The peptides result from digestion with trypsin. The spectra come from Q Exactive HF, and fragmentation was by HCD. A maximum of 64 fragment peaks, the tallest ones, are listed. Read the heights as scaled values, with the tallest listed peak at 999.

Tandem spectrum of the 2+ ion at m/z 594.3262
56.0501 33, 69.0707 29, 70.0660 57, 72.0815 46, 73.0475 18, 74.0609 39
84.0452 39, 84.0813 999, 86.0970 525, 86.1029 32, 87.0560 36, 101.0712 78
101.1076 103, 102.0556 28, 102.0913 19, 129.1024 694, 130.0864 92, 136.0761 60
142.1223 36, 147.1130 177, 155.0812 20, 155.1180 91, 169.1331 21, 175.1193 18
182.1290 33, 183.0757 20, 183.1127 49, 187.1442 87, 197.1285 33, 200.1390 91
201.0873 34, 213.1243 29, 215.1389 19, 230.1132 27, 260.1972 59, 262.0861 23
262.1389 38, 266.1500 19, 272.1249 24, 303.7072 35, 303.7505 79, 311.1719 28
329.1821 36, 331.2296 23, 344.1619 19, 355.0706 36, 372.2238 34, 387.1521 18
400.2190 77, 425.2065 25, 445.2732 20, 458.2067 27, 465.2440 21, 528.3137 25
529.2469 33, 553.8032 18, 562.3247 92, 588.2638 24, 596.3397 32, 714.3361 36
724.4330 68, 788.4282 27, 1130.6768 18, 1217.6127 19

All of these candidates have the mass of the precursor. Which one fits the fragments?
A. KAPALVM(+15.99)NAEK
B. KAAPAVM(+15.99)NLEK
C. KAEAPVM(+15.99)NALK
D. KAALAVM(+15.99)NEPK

C. Counting the matched b and y ions gives 2 for A, 2 for B, 9 for C and 2 for D.

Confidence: 0.99
Fragment matches:
P immonium 70.07
V immonium 72.08
E-H2O immonium 84.05
K-NH3 immonium 84.08
L/I immonium 86.10
N immonium 87.06
a1 101.11
E immonium 102.06
y1-H2O 129.10
y1-NH3 130.09
y1 147.11
b2-H2O 182.13
b2-NH3 183.11
b2 200.14
y2 260.20
int AEA 272.12
b3-H2O 311.17
b3 329.18
y3 331.23
int PVM(+15.99) 344.16
a4 372.22
b4 400.22
y4 445.27
int PVM(+15.99)N 458.21
y5-CH4SO 528.31
int PVM(+15.99)NA 529.25
p-CH4SO^2 562.32
b6 596.34
y7-CH4SO 724.43
y7 788.43